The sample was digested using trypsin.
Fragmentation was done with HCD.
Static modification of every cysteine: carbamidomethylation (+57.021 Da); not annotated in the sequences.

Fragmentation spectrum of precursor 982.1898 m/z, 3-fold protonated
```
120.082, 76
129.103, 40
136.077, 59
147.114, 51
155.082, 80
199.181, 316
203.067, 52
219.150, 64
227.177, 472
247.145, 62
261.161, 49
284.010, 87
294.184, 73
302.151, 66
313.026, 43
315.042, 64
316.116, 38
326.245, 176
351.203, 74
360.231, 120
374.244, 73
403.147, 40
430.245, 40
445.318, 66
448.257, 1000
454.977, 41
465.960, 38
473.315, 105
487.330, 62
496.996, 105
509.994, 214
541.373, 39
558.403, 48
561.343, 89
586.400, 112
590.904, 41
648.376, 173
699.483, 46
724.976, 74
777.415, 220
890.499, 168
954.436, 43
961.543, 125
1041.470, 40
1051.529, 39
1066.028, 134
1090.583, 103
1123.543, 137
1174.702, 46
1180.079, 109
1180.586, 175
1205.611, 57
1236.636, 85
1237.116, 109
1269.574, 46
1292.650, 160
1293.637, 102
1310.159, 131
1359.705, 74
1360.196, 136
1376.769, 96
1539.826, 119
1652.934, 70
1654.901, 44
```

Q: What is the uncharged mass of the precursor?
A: 2943.548 Da, from (m/z − 1.00728) × 3.

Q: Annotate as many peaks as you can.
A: 448.257 y4, 227.177 b2, 199.181 a2, 777.415 y7, 326.245 b3, 1180.586 y21++ isotope, 648.376 y6, 890.499 y8, 1292.650 y12, 1123.543 y20++, 1360.196 y24++ isotope, 1066.028 y19++, 1310.159 y23++, 961.543 y9, 360.231 int LVF, 1539.826 b13, 586.400 b5, 1180.079 y21++, 473.315 b4, 1090.583 y10, 1376.769 b12, 561.343 y5, 1236.636 y22++, 155.082 int PG, 120.082 imm(F), 1359.705 y24++, 351.203 y3, 294.184 y2, 374.244 int FLL, 1652.934 b14, 302.151 int PGF, 445.318 a4, 219.150 int VF-CO, 247.145 int VF, 136.077 imm(Y), 1205.611 y11, 203.067 int SD, 147.114 y1, 261.161 int FL, 558.403 a5, 1174.702 b10, 699.483 b6, 430.245 y4-H2O, 129.103 y1-H2O, 403.147 int SDEA, 316.116 int DEA

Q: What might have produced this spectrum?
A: LLVFLLDGFRSDYISDEALESLPGFK
Confidence: very high, 99%